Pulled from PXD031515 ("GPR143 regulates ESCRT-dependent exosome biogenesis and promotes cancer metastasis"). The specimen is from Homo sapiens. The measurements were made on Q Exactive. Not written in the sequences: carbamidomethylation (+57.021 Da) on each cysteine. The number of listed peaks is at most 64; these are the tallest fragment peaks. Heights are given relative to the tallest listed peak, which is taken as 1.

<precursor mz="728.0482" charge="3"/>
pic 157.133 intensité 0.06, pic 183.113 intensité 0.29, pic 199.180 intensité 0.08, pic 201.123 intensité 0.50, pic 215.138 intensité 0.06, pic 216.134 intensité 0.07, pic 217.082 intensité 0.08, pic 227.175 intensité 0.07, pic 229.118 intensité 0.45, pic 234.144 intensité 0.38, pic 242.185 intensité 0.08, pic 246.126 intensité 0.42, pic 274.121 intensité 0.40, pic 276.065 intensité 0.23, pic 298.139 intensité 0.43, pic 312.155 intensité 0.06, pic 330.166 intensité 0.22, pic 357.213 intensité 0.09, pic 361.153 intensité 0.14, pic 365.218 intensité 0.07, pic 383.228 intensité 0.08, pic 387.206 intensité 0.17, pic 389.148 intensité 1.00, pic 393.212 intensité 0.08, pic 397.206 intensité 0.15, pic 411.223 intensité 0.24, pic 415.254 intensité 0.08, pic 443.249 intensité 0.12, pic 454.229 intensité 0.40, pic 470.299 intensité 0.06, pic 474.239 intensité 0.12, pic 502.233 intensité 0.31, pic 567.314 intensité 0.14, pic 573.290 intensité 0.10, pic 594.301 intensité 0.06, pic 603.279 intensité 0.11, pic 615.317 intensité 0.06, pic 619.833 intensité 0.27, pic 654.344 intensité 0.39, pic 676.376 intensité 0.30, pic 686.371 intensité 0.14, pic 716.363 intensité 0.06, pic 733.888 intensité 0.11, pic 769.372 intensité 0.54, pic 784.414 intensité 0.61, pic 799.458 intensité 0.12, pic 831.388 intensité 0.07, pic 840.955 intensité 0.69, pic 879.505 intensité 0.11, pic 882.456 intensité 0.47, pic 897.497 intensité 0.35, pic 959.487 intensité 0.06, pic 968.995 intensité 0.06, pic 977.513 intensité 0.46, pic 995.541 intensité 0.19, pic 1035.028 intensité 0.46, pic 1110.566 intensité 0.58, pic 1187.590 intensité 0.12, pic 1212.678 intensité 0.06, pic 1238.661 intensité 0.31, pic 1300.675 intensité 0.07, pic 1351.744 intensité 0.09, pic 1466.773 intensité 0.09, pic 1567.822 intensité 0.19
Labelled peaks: 199.18 int LI-CO; 201.12 a2; 215.14 int IT; 216.13 y2-H2O; 217.08 int TD; 227.18 int LI; 229.12 b2; 234.14 y2; 242.19 int IK; 246.13 int CL-CO; 274.12 int CL; 276.07 int DC; 312.16 int ITD-H2O; 330.17 int ITD; 357.21 int DIK; 361.15 a3; 387.21 int CLI; 389.15 b3; 397.21 y3; 443.25 int LITD; 454.23 y4; 470.30 int IKDI; 474.24 a4; 502.23 b4; 567.31 y5; 594.30 b10^2; 615.32 b5; 619.83 y11^2; 654.34 y6; 676.38 y12^2; 716.36 b6; 733.89 y13^2; 769.37 y7; 784.41 y14^2; 831.39 b7; 840.96 y15^2; 882.46 y8; 897.50 y16^2; 969.00 y17-NH3^2; 977.51 y17^2; 995.54 y9; 1035.03 y18^2; 1110.57 y10; 1187.59 b10; 1238.66 y11; 1300.68 b11; 1351.74 y12; 1466.77 y13; 1567.82 y14
Interpretation: LDCLITDIKDILDSLGYSK (confidence 0.99)
PTMs: only the fixed ones
Molecular formula: C96H160N22O33S
Theoretical neutral mass: 2181.1239 Da
Matched intensity: 86%
Cleavages seen: 17 of 18
Protein match: Epoxide hydrolase 4 (EPHX4, Q8IUS5)
Protein's organism: Homo sapiens